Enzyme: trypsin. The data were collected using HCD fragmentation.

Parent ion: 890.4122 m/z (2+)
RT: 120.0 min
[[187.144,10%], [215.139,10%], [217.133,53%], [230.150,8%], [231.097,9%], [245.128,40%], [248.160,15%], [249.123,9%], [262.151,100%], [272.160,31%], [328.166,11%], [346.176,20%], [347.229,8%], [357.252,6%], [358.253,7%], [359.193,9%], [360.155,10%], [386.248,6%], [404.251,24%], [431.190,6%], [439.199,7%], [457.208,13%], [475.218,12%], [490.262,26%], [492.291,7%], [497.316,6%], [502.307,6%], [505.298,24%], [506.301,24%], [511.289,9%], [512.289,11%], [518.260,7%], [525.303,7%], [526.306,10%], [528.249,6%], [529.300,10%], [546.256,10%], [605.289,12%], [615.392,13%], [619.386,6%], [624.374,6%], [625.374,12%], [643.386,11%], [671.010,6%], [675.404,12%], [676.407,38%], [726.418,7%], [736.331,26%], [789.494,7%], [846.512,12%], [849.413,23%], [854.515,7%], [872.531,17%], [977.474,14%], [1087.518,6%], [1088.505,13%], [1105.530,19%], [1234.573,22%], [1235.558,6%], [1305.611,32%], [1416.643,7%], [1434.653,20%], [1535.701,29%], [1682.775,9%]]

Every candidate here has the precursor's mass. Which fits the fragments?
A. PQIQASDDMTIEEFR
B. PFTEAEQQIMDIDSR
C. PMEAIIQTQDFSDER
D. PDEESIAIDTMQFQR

(B)
Matches among the b and y ions: 1 for A, 16 for B, 1 for C and 1 for D.

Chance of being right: 0.99
Ions assigned: y_2 = 262.15; y_4 = 490.26; y_5 = 605.29; y_6 = 736.33; y_7 = 849.41; y_8 = 977.47; y_9 = 1105.53; y_10 = 1234.57; y_11 = 1305.61; y_12 = 1434.65; y_13 = 1535.70; y_14 = 1682.78; b_2 = 245.13; b_3 = 346.18; b_4 = 475.22; b_5 = 546.26; y_3-NH3 = 360.16; y_9-H2O = 1087.52; y_9-NH3 = 1088.51; y_12-H2O = 1416.64; b_3-H2O = 328.17; b_4-H2O = 457.21; b_5-H2O = 528.25; a_2 = 217.13; a_5 = 518.26; internal-TE = 231.10; internal-FT = 249.12